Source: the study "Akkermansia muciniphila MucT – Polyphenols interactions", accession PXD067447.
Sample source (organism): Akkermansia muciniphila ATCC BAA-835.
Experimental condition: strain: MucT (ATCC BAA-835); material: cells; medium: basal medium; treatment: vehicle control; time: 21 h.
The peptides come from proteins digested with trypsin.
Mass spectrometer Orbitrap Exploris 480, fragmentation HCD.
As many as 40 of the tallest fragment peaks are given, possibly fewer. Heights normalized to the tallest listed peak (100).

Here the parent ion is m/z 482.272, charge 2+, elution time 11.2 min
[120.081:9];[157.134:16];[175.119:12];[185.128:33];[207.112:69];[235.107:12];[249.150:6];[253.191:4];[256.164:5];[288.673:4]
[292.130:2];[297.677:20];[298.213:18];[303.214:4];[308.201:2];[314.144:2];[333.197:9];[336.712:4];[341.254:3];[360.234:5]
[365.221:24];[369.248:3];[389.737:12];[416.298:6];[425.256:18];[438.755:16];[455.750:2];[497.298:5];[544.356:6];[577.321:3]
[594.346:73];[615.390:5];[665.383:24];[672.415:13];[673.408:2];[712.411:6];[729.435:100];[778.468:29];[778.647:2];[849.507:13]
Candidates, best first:
1) SFGGAQLKR [near certain]
Matched intensity: 48%
Species: Akkermansia muciniphila
Identified fragments: {"175.119": "y1 +R", "303.214": "y2 +K", "416.298": "y3 +L", "544.356": "y4 +Q", "615.390": "y5 +A", "308.201": "y5++", "672.415": "y6 +G", "336.712": "y6++", "729.435": "y7 +G", "365.221": "y7++", "438.755": "y8++ +F", "235.107": "b2 +SF", "292.130": "b3 +G", "712.411": "y7-NH3", "207.112": "a2", "314.144": "int(GGAQ)", "120.081": "imm. F"}